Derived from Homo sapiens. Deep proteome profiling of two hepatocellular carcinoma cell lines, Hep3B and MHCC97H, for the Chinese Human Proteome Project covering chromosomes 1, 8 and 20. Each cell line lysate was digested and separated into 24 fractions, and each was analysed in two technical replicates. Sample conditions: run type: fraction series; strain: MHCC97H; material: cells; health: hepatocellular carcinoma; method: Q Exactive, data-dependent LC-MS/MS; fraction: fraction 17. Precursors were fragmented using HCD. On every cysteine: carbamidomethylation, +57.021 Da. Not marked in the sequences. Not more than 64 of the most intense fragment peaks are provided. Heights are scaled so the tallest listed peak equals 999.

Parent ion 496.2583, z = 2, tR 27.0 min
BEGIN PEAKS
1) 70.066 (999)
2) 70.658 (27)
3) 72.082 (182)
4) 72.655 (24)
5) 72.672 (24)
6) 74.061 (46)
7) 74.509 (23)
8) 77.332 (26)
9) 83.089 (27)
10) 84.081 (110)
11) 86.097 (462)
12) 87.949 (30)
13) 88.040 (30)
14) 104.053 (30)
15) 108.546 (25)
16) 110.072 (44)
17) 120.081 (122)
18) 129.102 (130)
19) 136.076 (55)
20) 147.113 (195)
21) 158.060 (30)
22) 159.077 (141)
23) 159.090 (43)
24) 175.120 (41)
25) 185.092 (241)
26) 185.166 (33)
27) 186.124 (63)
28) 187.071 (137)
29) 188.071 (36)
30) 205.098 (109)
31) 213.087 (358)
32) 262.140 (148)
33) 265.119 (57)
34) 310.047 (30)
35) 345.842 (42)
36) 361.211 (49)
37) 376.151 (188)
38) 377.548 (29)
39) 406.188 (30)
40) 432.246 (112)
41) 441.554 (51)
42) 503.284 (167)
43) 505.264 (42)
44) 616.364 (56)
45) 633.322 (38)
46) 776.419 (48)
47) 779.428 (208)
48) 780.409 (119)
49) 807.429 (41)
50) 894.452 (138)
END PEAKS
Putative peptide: PDYLAAVDK [confident, 99%]
Chemical formula: C45H70N10O15
Calculated mass: 990.5022 Da
Explained intensity: 70%
Residues whose order the peaks leave open: none
Explained peaks:
imm(P): 70.066
imm(L/I): 86.097
b2+: 213.087
a2+: 185.092
y7+: 779.428
y1+: 147.113
b3+: 376.151
imm(V): 72.082
y5+: 503.284
y2+: 262.140
y8+: 894.452
y1-H2O+: 129.102
y4+: 432.246
imm(K-NH3): 84.081
y6+: 616.364
imm(Y): 136.076
y3+: 361.211
imm(D): 88.040